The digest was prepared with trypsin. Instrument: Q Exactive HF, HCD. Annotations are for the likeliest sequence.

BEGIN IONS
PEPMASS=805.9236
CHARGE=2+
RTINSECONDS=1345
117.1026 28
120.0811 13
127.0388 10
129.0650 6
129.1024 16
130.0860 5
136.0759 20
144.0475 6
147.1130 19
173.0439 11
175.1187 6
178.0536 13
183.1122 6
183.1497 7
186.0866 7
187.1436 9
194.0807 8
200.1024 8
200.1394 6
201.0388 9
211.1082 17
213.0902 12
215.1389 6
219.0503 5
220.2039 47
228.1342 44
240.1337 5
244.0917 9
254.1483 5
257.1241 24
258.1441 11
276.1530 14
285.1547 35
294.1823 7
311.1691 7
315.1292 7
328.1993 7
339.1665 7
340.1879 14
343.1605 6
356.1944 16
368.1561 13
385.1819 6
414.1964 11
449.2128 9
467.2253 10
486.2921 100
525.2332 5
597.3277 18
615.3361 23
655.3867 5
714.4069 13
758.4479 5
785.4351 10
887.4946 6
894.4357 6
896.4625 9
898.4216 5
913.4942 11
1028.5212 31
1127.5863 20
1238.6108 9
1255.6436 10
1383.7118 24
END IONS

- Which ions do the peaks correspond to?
  y1 +K at 147.1130 | y2 +E at 276.1530 | y4 +PL at 486.2921 | y5 +E at 615.3361 | y6 +V at 714.4069 | y7 +A at 785.4351 | y8 +Q at 913.4942 | y9 +D at 1028.5212 | y10 +V at 1127.5863 | y11 +Q at 1255.6436 | y13 +GA at 1383.7118 | b2 +VQ at 228.1342 | b3 +G at 285.1547 | b4 +A at 356.1944 | y1-H2O at 129.1024 | y1-NH3 at 130.0860 | y2-H2O at 258.1441 | y5-H2O at 597.3277 | y8-NH3 at 896.4625 | y11-NH3 at 1238.6108 | b2-NH3 at 211.1082 | b4-NH3 at 339.1665 | b5-NH3 at 467.2253 | a2 at 200.1394 | a4 at 328.1993 | GA internal at 129.0650 | QG internal at 186.0866 | AQ internal at 200.1024 | DQ internal at 244.0917 | QGA internal at 257.1241 | DQA internal at 315.1292 | EPL internal at 340.1879 | QVD internal at 343.1605 | QGAQ internal at 385.1819 | AQVD internal at 414.1964

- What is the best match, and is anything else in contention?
  * VQGAQVDQAVEPLEK (0.99)

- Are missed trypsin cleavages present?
  Zero missed sites.

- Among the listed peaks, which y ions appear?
  y1, y2, y4, y5, y6, y7, y8, y9, y10, y11 and y13.

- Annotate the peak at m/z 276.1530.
  m/z 276.1530, ion y2, the last 2 residues (EK), charge 1+.

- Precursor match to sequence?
  m/z (calc) = 805.9229; error = +0.9 ppm.